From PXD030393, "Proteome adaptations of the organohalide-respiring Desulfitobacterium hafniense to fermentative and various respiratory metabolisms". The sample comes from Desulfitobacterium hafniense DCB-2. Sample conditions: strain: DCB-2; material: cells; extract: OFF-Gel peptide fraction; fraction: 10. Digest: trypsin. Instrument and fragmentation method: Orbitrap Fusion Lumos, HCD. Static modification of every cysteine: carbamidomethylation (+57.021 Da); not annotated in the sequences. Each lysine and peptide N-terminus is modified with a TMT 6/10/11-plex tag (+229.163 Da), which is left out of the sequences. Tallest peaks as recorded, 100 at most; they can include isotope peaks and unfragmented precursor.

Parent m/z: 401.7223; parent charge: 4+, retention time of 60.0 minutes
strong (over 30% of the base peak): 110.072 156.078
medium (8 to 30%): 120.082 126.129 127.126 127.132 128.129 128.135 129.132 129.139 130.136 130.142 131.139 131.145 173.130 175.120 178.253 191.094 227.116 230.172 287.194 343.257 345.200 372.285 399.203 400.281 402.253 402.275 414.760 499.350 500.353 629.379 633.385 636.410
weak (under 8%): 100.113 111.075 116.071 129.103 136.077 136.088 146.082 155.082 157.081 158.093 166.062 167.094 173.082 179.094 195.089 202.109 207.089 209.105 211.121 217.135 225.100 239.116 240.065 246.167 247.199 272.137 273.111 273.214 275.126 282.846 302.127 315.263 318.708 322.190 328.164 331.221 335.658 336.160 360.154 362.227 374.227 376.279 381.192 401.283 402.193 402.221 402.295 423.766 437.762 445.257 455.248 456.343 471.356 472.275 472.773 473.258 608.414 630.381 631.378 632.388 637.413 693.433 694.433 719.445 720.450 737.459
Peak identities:
156.08	y1
227.12	y2
328.16	y3
399.20	y4
287.19	b1
499.35	b3
636.41	b4
318.71	b4++
737.46	b5
437.76	b6++
209.11	y2-H2O
381.19	y4-H2O
719.45	b5-H2O
472.28	b7-H2O++
372.29	a2
471.36	a3
608.41	a4
207.09	internal HS-H2O
211.12	internal HT-CO
225.10	internal HS
239.12	internal HT
110.07	immonium H
120.08	immonium F
230.17	tag ion
126.13	reporter ion
127.13	reporter ion
127.13	reporter ion
128.13	reporter ion
128.14	reporter ion
129.13	reporter ion
129.14	reporter ion
130.14	reporter ion
130.14	reporter ion
131.14	reporter ion
131.15	reporter ion
111.08	immonium H M+1
157.08	y1 M+1
472.77	b7-H2O++ M+1
500.35	b3 M+1
637.41	b4 M+1
720.45	b5-H2O M+1
Proposed peptides:
1. GIVHTHSPFATAH [near certain, 99%]
Mods: only the fixed ones
Chemical formula: C70[13C]4H111N20[15N]O19
Calculated monoisotopic mass: 1602.8470 Da
Precursor mass error: +8.2 ppm
Explained intensity: 60%
Cleavages seen: 9 of 12
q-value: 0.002
Peptide ends: one end was not made by the enzyme
Residues whose order the peaks leave open: I2-V3, S7-F9